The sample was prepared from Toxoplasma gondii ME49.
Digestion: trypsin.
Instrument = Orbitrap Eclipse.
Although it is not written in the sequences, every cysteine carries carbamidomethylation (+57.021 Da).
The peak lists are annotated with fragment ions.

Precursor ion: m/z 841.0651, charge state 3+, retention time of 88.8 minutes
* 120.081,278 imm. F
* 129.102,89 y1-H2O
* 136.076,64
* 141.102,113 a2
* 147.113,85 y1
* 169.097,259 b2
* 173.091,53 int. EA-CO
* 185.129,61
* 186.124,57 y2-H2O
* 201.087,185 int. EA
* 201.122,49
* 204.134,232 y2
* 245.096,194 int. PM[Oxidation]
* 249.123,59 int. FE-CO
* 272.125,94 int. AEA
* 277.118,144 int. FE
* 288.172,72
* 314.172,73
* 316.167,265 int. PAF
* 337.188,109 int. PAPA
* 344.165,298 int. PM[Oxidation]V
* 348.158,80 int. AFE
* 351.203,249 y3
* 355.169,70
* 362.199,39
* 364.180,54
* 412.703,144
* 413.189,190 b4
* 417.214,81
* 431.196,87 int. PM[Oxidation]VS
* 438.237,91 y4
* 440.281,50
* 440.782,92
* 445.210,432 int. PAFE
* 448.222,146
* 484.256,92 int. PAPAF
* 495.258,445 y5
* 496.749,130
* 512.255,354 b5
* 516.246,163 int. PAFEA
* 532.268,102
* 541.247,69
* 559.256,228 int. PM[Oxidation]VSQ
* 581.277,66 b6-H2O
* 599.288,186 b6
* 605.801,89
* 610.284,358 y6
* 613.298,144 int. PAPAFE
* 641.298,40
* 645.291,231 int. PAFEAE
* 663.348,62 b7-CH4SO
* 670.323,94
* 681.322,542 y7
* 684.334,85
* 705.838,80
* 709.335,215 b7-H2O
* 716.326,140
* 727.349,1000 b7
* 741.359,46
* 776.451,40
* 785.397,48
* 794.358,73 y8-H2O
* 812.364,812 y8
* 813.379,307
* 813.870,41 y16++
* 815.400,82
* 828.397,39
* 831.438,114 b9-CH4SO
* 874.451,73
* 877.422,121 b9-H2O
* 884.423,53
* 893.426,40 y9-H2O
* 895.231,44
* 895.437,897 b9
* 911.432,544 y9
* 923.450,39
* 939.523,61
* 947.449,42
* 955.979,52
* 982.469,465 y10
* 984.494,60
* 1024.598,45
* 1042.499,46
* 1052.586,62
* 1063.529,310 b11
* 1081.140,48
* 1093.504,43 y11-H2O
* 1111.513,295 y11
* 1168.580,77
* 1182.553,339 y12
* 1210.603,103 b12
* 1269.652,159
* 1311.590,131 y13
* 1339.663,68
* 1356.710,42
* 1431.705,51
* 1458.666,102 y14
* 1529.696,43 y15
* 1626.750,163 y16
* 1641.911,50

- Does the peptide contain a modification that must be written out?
  Yes, record oxidation on M4.

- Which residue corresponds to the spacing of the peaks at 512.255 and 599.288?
  A difference of 87.033 is observed; it matches serine (S), residue mass 87.032.

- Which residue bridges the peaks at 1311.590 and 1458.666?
  Between the peaks lies a gap of 147.076, matching phenylalanine (F), for which the residue mass is 147.068.

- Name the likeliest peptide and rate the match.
  PAPM[Oxidation]VSQPAPAFEAEAVMADGSFGK
Confidence in the match: confident
Likely also present: IAEVGCLYTSLLASGK, charge 2, m/z 841.45; its peaks: 185.129 [b2]; 314.172 [b3]; 776.451 [y8]; 939.523 [y9]; 1269.652 [y12]